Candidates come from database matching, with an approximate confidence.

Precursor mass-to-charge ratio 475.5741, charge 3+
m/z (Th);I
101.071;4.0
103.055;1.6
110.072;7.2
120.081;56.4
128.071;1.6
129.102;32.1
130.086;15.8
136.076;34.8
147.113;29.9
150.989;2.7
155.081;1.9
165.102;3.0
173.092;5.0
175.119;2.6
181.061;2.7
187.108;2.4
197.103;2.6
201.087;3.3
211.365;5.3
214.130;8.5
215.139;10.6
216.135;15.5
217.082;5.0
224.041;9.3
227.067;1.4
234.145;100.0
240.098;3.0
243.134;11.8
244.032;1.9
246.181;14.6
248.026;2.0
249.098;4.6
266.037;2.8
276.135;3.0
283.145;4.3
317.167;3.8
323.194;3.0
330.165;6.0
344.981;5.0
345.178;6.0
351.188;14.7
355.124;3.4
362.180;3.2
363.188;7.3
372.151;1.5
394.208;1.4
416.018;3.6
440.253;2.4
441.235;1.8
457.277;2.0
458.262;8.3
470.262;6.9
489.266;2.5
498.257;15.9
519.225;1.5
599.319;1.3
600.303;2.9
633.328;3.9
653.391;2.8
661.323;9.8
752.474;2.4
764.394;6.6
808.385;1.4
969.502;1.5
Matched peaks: imm(Q) at 101.071, imm(H) at 110.072, imm(F) at 120.081, y1-H2O at 129.102, y1-NH3 at 130.086, imm(Y) at 136.076, y1 at 147.113, b2-NH3 at 197.103, b2 at 214.130, y2 at 246.181, int FQ at 276.135, a3 at 323.194, b3 at 351.188, int QQD at 372.151, int RHF at 441.235, a4 at 470.262, y4 at 489.266, b4 at 498.257, y5-H2O at 599.319, y5-NH3 at 600.303, a5 at 633.328, b5 at 661.323, y6 at 764.394, b6 at 808.385
Proposed peptide: GRHFYFQQDVK (very strong, 99%)
Elemental formula: C66H93N19O17
Bonds covered: 8 of 10
Protein match: Sulfur carrier protein FdhD (fdhD, P39756)
Residues: 110-120
Organism: Bacillus subtilis
Measured neutral mass: 1423.700 Da
Stretches of unproven order: G1-R2, Q8-D9

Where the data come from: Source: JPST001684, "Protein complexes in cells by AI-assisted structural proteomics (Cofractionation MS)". The origin of the sample is Bacillus subtilis subsp. subtilis str. 168. Experimental condition: strain: 168. Digested with trypsin. Tandem mass spectra were obtained on Q Exactive.